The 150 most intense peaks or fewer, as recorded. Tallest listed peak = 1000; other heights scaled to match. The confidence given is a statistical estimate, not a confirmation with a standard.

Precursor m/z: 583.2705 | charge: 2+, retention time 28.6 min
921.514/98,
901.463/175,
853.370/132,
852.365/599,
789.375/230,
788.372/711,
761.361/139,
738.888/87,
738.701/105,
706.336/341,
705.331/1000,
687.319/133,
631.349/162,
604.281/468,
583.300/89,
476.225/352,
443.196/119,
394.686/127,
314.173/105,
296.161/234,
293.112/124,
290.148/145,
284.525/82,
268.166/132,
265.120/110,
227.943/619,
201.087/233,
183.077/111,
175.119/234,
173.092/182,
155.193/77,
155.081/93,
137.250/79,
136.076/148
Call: EAIM[Oxidation]TQWDR 0.99
PTMs: oxidation on M4
Molecular formula: C49H76N14O17S
Calculated monoisotopic mass: 1164.5234 Da
Precursor mass error: +2.6 ppm
Explained intensity: 69%
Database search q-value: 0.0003
Observed mass: 1164.526 Da
Labelled peaks:
173.092 a2
175.119 y1
183.077 b2-H2O
201.087 b2
290.148 y2
296.161 b3-H2O
314.173 b3
443.196 b4-H2O
476.225 y3
604.281 y4
687.319 y5-H2O
705.331 y5
706.336 y5 iso1
788.372 y6-CH4SO
789.375 y6-CH4SO iso1
852.365 y6
853.370 y6 iso1

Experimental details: The study's record names Mus musculus and Heterocephalus glaber. Sample details: extract: in-gel tryptic digest. Protein cleavage by trypsin. The measurements used Orbitrap Exploris 480 as the mass spectrometer and HCD for fragmentation.